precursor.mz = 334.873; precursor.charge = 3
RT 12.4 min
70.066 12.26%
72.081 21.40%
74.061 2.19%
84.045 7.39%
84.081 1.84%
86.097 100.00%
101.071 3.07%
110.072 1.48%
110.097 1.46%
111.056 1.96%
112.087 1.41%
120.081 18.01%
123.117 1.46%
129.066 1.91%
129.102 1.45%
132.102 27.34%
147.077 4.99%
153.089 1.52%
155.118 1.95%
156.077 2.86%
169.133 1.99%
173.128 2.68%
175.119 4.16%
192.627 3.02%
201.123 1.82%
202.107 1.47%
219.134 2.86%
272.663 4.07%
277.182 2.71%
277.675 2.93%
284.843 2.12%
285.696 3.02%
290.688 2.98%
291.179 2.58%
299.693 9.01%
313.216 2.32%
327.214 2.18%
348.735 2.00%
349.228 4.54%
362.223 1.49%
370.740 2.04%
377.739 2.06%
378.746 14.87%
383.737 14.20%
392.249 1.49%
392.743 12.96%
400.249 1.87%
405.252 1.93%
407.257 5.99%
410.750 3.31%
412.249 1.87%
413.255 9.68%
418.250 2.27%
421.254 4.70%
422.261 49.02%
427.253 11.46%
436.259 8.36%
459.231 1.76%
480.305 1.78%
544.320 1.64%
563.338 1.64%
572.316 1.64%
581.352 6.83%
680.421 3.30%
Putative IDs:
#1 ARRLTVSSL [99%]
Modifications: none; Elemental formula: C42H79N15O13; Theoretical neutral mass: 1001.5982 Da; Matched intensity: 54%; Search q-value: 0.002; Protein: Filamin-A (FLNA, P21333); Location: 2332-2340; Protein's organism: Homo sapiens; Precursor neutral mass: 1001.597 Da; Order not shown by the fragments: A1-R3, L4-T5
Annotation: immonium V 72.081, immonium T 74.061, immonium L/I 86.097, immonium R-NH3 112.087, y1 132.102, b3^2+ 192.627, y2-H2O 201.123, y2 219.134, b5-H2O^2+ 290.688, b5-NH3^2+ 291.179, b5^2+ 299.693, b6^2+ 349.228, b7-H2O^2+ 383.737, b7^2+ 392.743, b8-H2O^2+ 427.253, b8^2+ 436.259, b4-NH3 480.305, b5-NH3 581.352, b6-NH3 680.421

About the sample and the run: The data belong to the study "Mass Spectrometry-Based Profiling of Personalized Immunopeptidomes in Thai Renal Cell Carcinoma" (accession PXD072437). Species of origin: Homo sapiens. Sample details: material: kidney tumour tissue; clinical group: renal cell carcinoma; extract: HLA class I immunopeptides (W6/32 immunoprecipitation); fraction: 2. Data were acquired on peptides that had not been treated with a protease. Spectrometer: Q Exactive HF.